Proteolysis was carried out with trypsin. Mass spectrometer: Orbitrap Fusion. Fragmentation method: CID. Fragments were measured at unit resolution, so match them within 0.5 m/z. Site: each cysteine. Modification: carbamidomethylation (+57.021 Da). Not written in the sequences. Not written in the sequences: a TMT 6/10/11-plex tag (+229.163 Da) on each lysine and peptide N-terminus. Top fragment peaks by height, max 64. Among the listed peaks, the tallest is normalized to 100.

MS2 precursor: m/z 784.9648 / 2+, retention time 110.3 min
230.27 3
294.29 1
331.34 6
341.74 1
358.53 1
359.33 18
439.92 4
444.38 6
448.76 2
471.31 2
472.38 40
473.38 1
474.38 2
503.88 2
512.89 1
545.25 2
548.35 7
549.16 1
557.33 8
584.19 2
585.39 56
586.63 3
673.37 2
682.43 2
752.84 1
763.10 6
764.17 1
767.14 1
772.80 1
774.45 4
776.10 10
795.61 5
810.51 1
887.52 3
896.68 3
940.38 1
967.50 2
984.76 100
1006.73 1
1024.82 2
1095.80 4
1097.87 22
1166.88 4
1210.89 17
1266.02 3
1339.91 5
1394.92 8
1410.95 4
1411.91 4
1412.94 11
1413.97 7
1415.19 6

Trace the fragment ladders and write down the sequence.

With a charge of 2+, the precursor at m/z 784.9648 amounts to 1567.915 Da as a neutral molecule.

y ions read from the C-terminal end; the starting point is water plus a proton (19.018):
y 474.38: +455.36 = a stretch of undetermined residues
y 545.25: +70.87 = A
y 774.45: +229.20 = possibly D + N, or Q + T
y 887.52: +113.07 = L/I
y 984.76: +97.24 = P
y 1097.87: +113.11 = L/I
y 1210.89: +113.02 = L/I
From the final y ion to the full peptide (MH+): 358.03 = E with the terminal +229.16

b series, read from the N-terminus, starting from a proton (1.007):
b1 359.33: +358.32 = E with the terminal +229.16
b2 472.38: +113.05 = L/I
b3 585.39: +113.01 = L/I
b5 795.61: +210.22 = possibly L/I + P
b6 896.68: +101.07 = T
b7 1024.82: +128.14 = Q
b8 1095.80: +70.98 = A
b9 1166.88: +71.08 = A
b10 1266.02: +99.14 = V
b11 1394.92: +128.90 = E
Remainder from the last b ion to MH+ minus water: 155.99 = R

ELLPLTQAAVER is the matched peptide, and its calculated mass is 1567.914 Da. Telling L from I takes more than these masses.

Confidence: 99%
Marked peaks: {"331.34": "a1+", "359.33": "b1+", "472.38": "b2+", "473.38": "b2+ 13C", "474.38": "y4+", "545.25": "y5+", "557.33": "a3+", "585.39": "b3+", "774.45": "y7+", "776.10": "p-H2O++", "795.61": "b5+", "887.52": "y8+", "896.68": "b6+", "967.50": "y9-NH3+", "984.76": "y9+", "1006.73": "b7-H2O+", "1024.82": "b7+", "1095.80": "b8+", "1097.87": "y10+", "1166.88": "b9+", "1210.89": "y11+", "1266.02": "b10+", "1394.92": "b11+"}